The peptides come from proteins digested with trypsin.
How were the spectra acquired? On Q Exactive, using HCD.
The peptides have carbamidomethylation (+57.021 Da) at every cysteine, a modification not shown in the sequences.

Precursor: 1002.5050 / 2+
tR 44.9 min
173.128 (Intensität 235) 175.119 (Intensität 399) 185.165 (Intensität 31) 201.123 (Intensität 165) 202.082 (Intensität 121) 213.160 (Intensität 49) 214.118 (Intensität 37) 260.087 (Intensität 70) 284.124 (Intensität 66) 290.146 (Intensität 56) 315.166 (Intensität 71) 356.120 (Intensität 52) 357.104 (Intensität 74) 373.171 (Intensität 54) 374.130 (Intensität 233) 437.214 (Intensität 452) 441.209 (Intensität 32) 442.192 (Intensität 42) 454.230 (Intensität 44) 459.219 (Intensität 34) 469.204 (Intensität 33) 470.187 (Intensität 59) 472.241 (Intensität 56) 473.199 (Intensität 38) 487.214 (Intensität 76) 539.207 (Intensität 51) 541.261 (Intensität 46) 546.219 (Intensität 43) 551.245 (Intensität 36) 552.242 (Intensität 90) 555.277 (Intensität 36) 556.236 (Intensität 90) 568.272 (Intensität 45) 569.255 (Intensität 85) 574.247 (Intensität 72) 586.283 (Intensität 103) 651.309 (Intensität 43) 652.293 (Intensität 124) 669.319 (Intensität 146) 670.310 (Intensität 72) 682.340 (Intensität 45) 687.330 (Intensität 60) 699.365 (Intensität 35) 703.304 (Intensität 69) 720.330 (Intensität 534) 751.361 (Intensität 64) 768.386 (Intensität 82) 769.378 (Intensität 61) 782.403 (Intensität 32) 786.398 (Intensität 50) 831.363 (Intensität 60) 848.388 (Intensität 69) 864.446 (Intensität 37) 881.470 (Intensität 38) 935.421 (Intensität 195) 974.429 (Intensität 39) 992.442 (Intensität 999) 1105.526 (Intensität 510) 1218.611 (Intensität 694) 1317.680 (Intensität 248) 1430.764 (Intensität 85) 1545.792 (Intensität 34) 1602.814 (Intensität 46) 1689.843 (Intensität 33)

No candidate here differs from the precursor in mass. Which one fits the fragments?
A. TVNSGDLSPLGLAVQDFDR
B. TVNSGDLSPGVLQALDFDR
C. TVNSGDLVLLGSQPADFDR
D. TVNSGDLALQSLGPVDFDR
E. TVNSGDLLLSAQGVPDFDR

TVNSGDLVLLGSQPADFDR (C). For the b and y ions, the match counts are 14 for A, 14 for B, 21 for C, 15 for D and 14 for E.

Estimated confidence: 0.99
Fragment assignments:
992.442	y9
1218.611	y11
720.330	y6
1105.526	y10
437.214	y3
175.119	y1
1317.680	y12
173.128	a2
374.130	int(NSGD)
935.421	y8
201.123	b2
669.319	b7-H2O
202.082	int(NS)
556.236	b6-H2O
552.242	y4
1430.764	y13
768.386	b8-H2O
574.247	b6
670.310	b7-NH3
315.166	b3
260.087	int(SGD)
848.388	y7
703.304	y6-NH3
284.124	int(PAD)
769.378	b8-NH3
687.330	b7
831.363	y7-NH3
290.146	y2
373.171	int(SGDL)
786.398	b8
213.160	int(LV)
1602.814	y15
546.219	int(PADFD)
442.192	b5-NH3
974.429	y9-H2O
881.470	b9-H2O
214.118	int(VN)
1545.792	y14
459.219	b5
1689.843	y16
441.209	b5-H2O
185.165	int(LV-CO)